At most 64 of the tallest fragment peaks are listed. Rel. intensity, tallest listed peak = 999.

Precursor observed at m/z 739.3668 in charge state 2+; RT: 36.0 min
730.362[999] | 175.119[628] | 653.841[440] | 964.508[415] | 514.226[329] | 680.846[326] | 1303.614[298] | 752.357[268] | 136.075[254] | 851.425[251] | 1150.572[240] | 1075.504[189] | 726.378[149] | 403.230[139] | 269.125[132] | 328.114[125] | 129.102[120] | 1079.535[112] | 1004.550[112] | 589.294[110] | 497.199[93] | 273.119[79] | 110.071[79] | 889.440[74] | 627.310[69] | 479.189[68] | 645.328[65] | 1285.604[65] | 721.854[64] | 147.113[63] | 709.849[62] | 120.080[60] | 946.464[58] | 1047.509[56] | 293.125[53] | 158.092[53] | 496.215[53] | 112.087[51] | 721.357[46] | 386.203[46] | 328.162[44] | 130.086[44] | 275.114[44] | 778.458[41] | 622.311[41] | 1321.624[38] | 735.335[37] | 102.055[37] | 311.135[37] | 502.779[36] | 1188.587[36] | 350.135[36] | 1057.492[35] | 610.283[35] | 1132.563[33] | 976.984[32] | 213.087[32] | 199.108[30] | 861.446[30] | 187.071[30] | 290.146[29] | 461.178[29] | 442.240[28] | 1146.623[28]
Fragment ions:
ion	m/z
imm E	102.055
imm R-NH3	112.087
imm Y	136.075
y1-NH3	158.092
y1	175.119
AD internal	187.071
y2-NH3	273.119
y2	290.146
b2-NH3	311.135
b2	328.162
YGE internal	350.135
y3-NH3	386.203
y3	403.230
b4-H2O	496.215
b4-NH3	497.199
b4	514.226
y5	589.294
b5-NH3	610.283
b5	627.310
y11-NH3^2+	645.328
y11^2+	653.841
b6	726.378
precursor-H2O^2+	730.362
y6-NH3	735.335
y6	752.357
y7	851.425
a7	861.446
b7	889.440
b8	946.464
y8	964.508
a9	1047.509
b9-H2O	1057.492
b9	1075.504
y9	1079.535
y10-H2O	1132.563
y10	1150.572
b10	1188.587
b11-H2O	1285.604
b11	1303.614
Peptide call: [+42.0106]-ERADIVYGEIDR
Confidence: 75%
Alternatives: none
Neutral mass: 1476.719 Da

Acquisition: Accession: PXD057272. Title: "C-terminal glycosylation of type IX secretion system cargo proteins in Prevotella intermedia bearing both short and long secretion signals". The sample was prepared from Prevotella intermedia ATCC 25611 = DSM 20706. The sample: strain: ATCC 25611; medium: brain-heart infusion and tryptic soy broth with hemin, vitamin K and cysteine; time: 24 h growth. Digestion: trypsin. Measured on Orbitrap Fusion Lumos.